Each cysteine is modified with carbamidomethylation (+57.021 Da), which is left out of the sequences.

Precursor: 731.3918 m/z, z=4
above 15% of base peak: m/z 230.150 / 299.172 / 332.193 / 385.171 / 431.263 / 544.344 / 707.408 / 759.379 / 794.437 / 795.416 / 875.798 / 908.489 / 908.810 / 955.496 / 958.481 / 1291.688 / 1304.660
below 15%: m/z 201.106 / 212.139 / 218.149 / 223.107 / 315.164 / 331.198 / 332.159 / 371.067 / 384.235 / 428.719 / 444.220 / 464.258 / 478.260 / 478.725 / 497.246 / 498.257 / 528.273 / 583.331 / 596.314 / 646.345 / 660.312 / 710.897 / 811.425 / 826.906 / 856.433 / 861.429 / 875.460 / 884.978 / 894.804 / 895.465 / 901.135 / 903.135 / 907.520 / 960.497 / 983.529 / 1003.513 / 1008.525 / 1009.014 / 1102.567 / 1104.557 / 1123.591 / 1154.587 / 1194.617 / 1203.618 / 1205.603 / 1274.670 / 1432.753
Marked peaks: 218.149 = y2; 332.193 = y3; 431.263 = y4; 544.344 = y5; 707.408 = y6; 794.437 = y7; 907.520 = y8; 1123.591 = y10; 1194.617 = y11; 1291.688 = y12; 646.345 = y12^2+; 884.978 = y16^2+; 875.460 = y24^3+; 908.489 = y25^3+; 299.172 = b3; 583.331 = b6; 795.416 = b8; 958.481 = b9; 528.273 = b10^2+; 1154.587 = b11; 1008.525 = b19^2+; 315.164 = y3-NH3; 1274.670 = y12-NH3; 856.433 = b16-NH3^2+; 212.139 = internal-TK-H2O; 230.150 = internal-TK; 331.198 = internal-TTK; 384.235 = internal-VAGR; 385.171 = internal-PATD; 498.257 = internal-PATDL; 875.798 = y24^3+ 13C
Candidate: AQVAGRPDYPVFTTKPATDLSYLVNAK (high)
Mods: none | Formula: C133H208N34O40 | Theoretical neutral mass: 2921.5287 Da | Error: +3.2 ppm | Backbone bonds with an ion: 17 of 26 | Protein: Bifunctional protein PutA (putA, A0A0H3C5Q1) | Protein positions: 353-379 | Stretches of unproven order: A1-Q2, A4-R6, P7-D8, F12-K15, T18-D19, A26-K27

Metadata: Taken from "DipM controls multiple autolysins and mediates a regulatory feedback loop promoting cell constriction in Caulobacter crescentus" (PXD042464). Organism(s): Caulobacter vibrioides. The sample: strain: NA1000 derivative; material: cells; extract: anti-FLAG co-immunoprecipitation after formaldehyde crosslinking. Digestion was done with trypsin. Tandem mass spectra were obtained on Q Exactive Plus by means of HCD fragmentation.